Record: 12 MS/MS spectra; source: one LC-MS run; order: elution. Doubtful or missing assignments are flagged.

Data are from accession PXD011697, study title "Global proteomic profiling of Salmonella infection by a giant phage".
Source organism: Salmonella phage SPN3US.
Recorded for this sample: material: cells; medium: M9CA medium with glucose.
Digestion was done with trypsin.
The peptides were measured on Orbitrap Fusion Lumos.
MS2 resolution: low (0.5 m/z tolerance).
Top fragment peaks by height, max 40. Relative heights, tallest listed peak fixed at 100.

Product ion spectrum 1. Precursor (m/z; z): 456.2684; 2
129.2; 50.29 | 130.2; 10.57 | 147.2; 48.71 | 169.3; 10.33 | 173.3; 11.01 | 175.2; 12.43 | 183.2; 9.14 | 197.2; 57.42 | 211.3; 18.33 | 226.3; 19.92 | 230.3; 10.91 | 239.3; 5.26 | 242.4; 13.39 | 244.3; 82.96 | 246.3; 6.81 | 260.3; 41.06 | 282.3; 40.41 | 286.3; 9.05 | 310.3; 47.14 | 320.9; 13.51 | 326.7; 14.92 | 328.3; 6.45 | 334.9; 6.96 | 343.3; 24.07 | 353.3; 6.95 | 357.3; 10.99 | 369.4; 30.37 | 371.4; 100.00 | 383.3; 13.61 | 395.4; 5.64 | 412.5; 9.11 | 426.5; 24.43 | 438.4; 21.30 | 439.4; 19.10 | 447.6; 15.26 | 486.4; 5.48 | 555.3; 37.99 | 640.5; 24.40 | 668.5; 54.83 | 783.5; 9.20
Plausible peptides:
* [Delta:H(2)C(2)]-RKDELPK (confidence 0.80)
Assignments: 244.3 y2; 668.5 b5; 129.2 y1-H2O; 147.2 y1; 555.3 b4; 426.5 b3; 640.5 a5; 226.3 y2-H2O; 447.6 parent-H2O^2+; 383.3 b6^2+; 357.3 y3; 183.2 b1; 334.9 b5^2+; 486.4 y4

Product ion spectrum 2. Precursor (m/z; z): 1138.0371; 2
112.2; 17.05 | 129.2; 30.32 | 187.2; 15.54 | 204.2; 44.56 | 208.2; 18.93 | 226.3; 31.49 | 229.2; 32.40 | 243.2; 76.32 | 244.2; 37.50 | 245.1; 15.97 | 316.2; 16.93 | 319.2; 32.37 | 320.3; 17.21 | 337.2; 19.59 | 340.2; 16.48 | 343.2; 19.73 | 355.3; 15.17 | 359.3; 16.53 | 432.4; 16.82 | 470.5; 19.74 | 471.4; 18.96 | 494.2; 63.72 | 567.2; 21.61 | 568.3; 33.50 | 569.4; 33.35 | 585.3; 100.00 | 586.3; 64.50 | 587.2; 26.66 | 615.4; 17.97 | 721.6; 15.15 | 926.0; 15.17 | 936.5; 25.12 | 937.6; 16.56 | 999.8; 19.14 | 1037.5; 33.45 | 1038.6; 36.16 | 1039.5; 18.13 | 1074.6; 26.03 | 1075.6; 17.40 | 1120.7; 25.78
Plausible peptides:
* VENKNPGNSSPITSESN[Deamidated]SIDGK (confidence 0.30)
* VENKN[Deamidated]PGNSSPITSESNSIDGK (confidence 0.30)
* VENKNPGN[Deamidated]SSPITSESNSIDGK (confidence 0.20)
Assignments for the first candidate: 585.3 b5; 204.2 y2; 1038.6 y10; 568.3 b5-NH3; 229.2 b2; 319.2 y3; 129.2 y1-H2O; 343.2 b3; 1039.5 y10 isotope; 432.4 y4; 187.2 y2-NH3; 721.6 y7 or b7-H2O

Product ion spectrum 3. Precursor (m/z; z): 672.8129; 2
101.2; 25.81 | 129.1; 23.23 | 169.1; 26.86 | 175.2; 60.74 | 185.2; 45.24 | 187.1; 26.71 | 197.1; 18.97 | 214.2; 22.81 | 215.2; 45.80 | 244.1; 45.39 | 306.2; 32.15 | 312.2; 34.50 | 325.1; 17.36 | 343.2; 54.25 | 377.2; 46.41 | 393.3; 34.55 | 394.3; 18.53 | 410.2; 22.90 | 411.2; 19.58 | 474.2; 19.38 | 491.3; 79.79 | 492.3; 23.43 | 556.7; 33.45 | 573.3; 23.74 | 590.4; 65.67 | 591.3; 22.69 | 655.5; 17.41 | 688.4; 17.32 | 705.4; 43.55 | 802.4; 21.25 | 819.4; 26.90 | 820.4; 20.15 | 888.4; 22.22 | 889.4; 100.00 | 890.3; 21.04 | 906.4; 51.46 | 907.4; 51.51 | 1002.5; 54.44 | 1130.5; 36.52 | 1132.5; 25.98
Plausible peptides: none found

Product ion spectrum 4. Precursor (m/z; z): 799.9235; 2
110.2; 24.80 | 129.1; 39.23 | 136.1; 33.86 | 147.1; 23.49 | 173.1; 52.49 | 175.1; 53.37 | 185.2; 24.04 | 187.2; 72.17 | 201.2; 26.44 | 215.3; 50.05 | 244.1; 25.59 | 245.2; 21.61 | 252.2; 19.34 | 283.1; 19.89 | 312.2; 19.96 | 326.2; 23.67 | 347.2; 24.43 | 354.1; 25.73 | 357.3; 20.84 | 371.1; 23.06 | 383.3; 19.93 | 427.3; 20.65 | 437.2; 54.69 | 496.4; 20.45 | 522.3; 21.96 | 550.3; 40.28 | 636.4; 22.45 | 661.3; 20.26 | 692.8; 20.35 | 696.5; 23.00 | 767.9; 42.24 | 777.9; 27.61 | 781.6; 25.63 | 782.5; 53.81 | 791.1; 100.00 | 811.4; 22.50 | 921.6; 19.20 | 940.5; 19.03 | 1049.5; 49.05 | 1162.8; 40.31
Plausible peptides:
* GH[Carbamidomethyl]NALGATALAQVYR (confidence 0.50)
* [Carbamidomethyl]-GHNALGATALAQVYR (confidence 0.25)
Assignments for the first candidate: 791.1 parent-H2O^2+; 437.2 b4 or y3; 175.1 y1; 1049.5 y10; 1162.8 y11; 550.3 b5; 136.1 imm Y; 636.4 y5; 522.3 a5; 661.3 b7-NH3; 252.2 b2; 921.6 y8

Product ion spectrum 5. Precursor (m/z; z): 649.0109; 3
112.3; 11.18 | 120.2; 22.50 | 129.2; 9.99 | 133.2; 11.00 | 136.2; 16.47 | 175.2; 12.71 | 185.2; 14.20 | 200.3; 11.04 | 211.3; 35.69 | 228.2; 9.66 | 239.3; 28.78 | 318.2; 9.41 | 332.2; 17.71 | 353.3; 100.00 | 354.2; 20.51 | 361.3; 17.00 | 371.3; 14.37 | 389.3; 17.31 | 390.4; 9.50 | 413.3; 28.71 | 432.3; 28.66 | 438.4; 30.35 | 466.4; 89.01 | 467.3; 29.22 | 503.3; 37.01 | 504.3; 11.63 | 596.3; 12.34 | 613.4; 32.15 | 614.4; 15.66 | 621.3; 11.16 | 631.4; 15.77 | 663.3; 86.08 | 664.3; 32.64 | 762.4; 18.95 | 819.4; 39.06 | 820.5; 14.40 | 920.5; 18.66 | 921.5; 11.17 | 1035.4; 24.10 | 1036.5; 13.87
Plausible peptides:
* [Delta:H(2)C(2)]-VLNIFPSIDTGVC[Carbamidomethyl]AASVR (confidence 0.90)
Mods: an acetaldehyde adduct on the N-terminus and carbamidomethylation on C13; Order not shown by the fragments: V1-L2, P6-I8, S16-V17
Assignments: 353.3 b3; 466.4 b4; 663.3 y6; 819.4 y8; 503.3 y5; 211.3 a2; 664.3 y6 isotope; 613.4 b5; 467.3 b4 isotope; 239.3 b2; 432.3 y4; 1035.4 y10; 120.2 imm F; 354.2 b3 isotope; 762.4 y7; 920.5 y9; 332.2 y6^2+; 361.3 y3; 614.4 b5 isotope; 820.5 y8 isotope; 1036.5 y10 isotope; 175.2 y1; 596.3 b5-NH3; 504.3 y5 isotope; 921.5 y9 isotope

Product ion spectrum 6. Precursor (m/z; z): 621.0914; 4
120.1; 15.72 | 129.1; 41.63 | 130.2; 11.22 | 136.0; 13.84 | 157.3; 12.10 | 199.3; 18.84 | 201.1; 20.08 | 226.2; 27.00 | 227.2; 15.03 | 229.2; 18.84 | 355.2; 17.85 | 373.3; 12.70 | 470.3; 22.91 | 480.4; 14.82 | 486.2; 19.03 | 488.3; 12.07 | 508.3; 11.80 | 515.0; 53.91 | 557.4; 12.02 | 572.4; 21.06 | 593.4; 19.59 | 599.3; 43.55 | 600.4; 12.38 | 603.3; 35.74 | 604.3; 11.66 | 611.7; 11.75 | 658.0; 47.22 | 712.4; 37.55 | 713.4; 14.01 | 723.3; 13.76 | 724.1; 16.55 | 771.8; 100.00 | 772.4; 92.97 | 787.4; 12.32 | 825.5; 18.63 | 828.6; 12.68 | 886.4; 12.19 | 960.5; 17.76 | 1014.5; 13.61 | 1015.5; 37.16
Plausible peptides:
* IIDGAELLIPMAGLINKDDELAR isolated at M+1 (confidence 0.99)
Mods: none; Order not shown by the fragments: I1-A5, A12-I15, N16-D18, E20-R23
Assignments: 771.8 y14^2+; 515.0 y14^3+; 658.0 y12^2+; 599.3 b6; 712.4 b7; 603.3 y5; 470.3 b5; 199.3 a2; 229.2 y2-NH3; 825.5 b8; 960.5 y8; 713.4 b7 isotope; 723.3 y13^2+; 828.6 y15^2+; 600.4 b6 isotope; 488.3 y4; 604.3 y5 isotope

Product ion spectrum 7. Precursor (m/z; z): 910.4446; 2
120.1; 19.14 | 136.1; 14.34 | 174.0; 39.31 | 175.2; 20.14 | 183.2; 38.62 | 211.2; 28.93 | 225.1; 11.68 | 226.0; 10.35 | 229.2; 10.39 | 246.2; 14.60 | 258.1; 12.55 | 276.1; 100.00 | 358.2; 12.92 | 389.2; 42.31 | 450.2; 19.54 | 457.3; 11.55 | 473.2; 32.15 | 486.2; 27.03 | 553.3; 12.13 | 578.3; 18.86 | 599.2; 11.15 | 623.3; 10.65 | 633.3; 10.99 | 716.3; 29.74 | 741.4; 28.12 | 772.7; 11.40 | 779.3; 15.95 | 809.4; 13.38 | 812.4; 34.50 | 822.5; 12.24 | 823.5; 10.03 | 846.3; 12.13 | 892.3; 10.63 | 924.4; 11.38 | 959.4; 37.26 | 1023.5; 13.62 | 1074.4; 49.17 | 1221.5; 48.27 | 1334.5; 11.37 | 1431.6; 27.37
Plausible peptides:
* GW[Dioxidation]LPLFDFAYQGFAR (confidence 0.90)
Mods: dioxidation on W2; Order not shown by the fragments: G1-W2, G12-F13, A14-R15
Assignments: 276.1 b2; 1074.4 y9; 1221.5 y10; 389.2 b3; 959.4 y8; 812.4 y7; 716.3 y12^2+; 741.4 y6; 1431.6 y12; 486.2 b4; 450.2 y4; 120.1 imm F; 578.3 y5; 246.2 y2; 136.1 imm Y; 258.1 b2-H2O; 1334.5 y11; 599.2 b5; 229.2 y2-NH3

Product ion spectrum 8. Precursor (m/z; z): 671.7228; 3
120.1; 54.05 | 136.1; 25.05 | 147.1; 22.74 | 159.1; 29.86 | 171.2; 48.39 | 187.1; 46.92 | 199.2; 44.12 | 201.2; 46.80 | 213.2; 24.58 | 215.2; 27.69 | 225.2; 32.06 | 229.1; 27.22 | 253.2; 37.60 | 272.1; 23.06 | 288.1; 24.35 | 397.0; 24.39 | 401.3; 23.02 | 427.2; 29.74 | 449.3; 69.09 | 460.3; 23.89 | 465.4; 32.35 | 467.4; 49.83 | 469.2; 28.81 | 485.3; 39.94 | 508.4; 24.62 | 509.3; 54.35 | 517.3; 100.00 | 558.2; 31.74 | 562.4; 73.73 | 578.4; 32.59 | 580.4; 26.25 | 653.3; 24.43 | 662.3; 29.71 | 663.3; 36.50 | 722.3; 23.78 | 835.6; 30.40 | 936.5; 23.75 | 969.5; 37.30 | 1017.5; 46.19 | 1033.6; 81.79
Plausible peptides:
* [Delta:H(2)C(2)]-LIITITEGIPTLDM[Oxidation]LTVK (confidence 0.85)
Mods: an acetaldehyde adduct on the N-terminus and oxidation on M14; Order not shown by the fragments: L1-I2, I3-T4, T6-I9, D13-M14, L15-V17
Assignments: 517.3 y9^2+; 1033.6 y9; 562.4 b5-H2O; 449.3 b4-H2O; 467.4 b4; 253.2 b2; 225.2 a2; 835.6 y7; 469.2 y8^2+; 229.1 y2-NH3; 580.4 b5; 508.4 y9-H2O^2+; 460.3 y4; 722.3 y6; 936.5 y8; 147.1 y1

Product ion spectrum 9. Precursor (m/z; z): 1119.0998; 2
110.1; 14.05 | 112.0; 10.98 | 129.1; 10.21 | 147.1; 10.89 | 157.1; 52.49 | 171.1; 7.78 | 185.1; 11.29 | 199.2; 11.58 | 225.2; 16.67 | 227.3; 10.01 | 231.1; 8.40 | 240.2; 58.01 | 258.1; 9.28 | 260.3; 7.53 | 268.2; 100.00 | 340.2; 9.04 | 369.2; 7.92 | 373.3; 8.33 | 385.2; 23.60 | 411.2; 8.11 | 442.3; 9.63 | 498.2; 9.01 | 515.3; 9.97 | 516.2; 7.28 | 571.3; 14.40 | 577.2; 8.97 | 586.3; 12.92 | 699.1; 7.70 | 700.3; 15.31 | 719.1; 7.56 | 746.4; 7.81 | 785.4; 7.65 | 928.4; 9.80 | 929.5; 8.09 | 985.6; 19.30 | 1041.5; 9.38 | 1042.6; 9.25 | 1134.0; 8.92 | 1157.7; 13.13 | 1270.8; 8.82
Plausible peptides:
* [Delta:H(2)C(2)]-IQPSAEGEELDLETLAAALLK (confidence 0.85)
Mods: an acetaldehyde adduct on the N-terminus; Order not shown by the fragments: I1-Q2, P3-E8, L12-L15
Assignments: 268.2 b2; 240.2 a2; 985.6 y19^2+; 700.3 y13^2+; 1157.7 y11; 586.3 y6; 112.0 a1; 147.1 y1; 129.1 y1-H2O; 515.3 y5; 1042.6 y10; 498.2 y5-NH3; 1270.8 y12; 373.3 y3; 260.3 y2

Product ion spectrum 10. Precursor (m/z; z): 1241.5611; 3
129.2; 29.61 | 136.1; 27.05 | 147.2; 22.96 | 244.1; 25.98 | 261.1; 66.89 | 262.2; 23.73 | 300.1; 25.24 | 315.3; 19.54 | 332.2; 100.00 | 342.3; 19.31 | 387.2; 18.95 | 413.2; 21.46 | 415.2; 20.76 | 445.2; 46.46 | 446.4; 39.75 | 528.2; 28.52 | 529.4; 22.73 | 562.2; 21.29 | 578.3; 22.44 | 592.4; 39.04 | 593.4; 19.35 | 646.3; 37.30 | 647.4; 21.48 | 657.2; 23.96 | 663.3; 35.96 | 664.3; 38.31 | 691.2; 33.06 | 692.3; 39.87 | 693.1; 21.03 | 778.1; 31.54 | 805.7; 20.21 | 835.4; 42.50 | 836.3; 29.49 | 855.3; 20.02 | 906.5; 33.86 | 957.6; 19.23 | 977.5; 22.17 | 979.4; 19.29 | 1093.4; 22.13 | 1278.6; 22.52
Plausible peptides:
* YDAN[Deamidated]NIYLATTYSETLNM[Oxidation]TTFGEDAAGDAFIANK (confidence 0.40)
* YDANN[Deamidated]IYLATTYSETLNM[Oxidation]TTFGEDAAGDAFIANK (confidence 0.30)
* YDANNIYLATTYSETLN[Deamidated]M[Oxidation]TTFGEDAAGDAFIANK (confidence 0.10)
Assignments for the first candidate: 332.2 y3; 261.1 y2; 445.2 y4; 835.4 y8; 692.3 b6; 592.4 y5; 664.3 a6; 646.3 y6-NH3; 663.3 y6; 906.5 y9; 129.2 y1-H2O; 836.3 y8 isotope; 136.1 imm Y; 244.1 y2-NH3; 147.2 y1; 1278.6 y13; 977.5 y10; 562.2 b5-NH3; 693.1 b6 isotope; 855.3 b7; 593.4 y5 isotope

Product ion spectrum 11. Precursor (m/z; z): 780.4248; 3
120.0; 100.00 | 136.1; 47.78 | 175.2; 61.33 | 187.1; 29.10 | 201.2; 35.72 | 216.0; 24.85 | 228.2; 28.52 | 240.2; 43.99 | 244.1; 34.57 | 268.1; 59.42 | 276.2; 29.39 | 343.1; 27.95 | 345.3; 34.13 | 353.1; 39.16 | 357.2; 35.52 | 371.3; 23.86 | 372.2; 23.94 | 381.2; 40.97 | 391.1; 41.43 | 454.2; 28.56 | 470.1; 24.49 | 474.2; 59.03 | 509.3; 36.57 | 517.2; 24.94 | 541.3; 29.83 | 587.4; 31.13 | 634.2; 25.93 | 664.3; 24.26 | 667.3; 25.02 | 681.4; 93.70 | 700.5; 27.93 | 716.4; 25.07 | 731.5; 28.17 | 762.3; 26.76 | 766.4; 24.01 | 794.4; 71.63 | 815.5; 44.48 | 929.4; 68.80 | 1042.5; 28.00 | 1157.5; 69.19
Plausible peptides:
* [Delta:H(2)C(2)]-QIIGADGLIFQDLNDLIEAVR (confidence 0.90)
Mods: an acetaldehyde adduct on the N-terminus; Order not shown by the fragments: Q1-I2, G4-A5, D6-G7, F10-Q11, A19-V20
Assignments: 120.0 imm F; 681.4 b7; 794.4 b8; 1157.5 y10; 929.4 y8; 175.2 y1; 268.1 b2; 474.2 y4; 815.5 y7; 240.2 a2; 381.2 b3; 353.1 a3; 509.3 b5; 345.3 y3; 587.4 y5; 454.2 b9^2+; 1042.5 y9; 700.5 y6; 664.3 b7-NH3; 766.4 a8

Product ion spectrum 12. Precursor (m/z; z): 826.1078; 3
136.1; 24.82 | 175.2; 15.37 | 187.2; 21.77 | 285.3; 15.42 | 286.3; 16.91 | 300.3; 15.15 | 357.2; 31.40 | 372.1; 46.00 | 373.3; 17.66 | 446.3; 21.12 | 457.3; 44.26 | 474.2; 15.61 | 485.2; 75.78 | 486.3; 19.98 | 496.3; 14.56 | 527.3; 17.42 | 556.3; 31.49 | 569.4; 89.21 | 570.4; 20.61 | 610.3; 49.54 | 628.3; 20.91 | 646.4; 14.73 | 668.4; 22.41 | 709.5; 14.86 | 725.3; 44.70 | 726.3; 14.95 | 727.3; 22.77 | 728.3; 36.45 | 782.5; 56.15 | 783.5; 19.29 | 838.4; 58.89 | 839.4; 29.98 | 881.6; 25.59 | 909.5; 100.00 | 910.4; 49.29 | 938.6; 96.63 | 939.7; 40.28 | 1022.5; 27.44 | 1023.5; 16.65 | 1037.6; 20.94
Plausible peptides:
* C[Pyro-carbamidomethyl]DLIADGIIGAVEEVGVNVPVVVR (confidence 0.70)
Assignments: 938.6 y9; 569.4 y5; 485.2 b4; 782.5 y7; 372.1 b3; 457.3 a4; 939.7 y9 isotope; 728.3 b7; 556.3 b5; 881.6 y8; 668.4 y6; 187.2 y3^2+; 1037.6 y10; 570.4 y5 isotope; 486.3 b4 isotope; 783.5 y7 isotope; 373.3 y3; 285.3 y5^2+; 175.2 y1